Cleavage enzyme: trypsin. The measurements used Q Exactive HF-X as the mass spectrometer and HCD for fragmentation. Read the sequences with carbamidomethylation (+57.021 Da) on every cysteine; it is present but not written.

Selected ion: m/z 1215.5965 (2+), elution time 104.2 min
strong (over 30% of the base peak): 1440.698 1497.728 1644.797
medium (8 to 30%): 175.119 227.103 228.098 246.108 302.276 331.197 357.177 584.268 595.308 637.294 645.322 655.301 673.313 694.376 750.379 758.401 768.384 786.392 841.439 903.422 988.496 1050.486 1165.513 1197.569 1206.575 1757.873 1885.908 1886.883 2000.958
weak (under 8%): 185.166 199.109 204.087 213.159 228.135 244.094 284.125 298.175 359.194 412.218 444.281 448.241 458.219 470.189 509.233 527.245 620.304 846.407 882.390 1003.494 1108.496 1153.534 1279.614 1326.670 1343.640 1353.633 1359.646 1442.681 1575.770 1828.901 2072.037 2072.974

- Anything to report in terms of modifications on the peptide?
  No, none to report.

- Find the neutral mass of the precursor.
  Evaluating 2 × (m/z − 1.00728) gives 2429.178 Da.

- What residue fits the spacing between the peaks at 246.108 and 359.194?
  Subtraction gives 113.086, which matches the residue mass of leucine or isoleucine (L/I) (113.084).

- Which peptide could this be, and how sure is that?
  STGIADGALFGPEPEFFVFDSVK, firm, 99%

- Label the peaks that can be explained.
    199.109 int. PE-CO
  227.103 int. PE
  228.098 b3-H2O
  244.094 int. ADG
  246.108 b3
  284.125 int. GPE
  331.197 a4
  357.177 int. GIAD
  359.194 b4
  412.218 b5-H2O
  448.241 y4
  527.245 b6-H2O
  584.268 b7-H2O
  595.308 y5
  620.304 int. PEFFV
  645.322 a8
  655.301 b8-H2O
  673.313 b8
  694.376 y6
  758.401 a9
  768.384 b9-H2O
  786.392 b9
  841.439 y7
  988.496 y8
  1197.569 y10-NH3
  1206.575 parent-H2O^2+
  1343.640 y11
  1440.698 y12
  1442.681 b15
  1497.728 y13
  1644.797 y14
  1757.873 y15
  1828.901 y16
  1885.908 y17
  2000.958 y18
  2072.037 y19

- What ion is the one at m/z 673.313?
  The ion observed at m/z 673.313 is b8. It represents the first 8 residues (STGIADGA), charge 1+.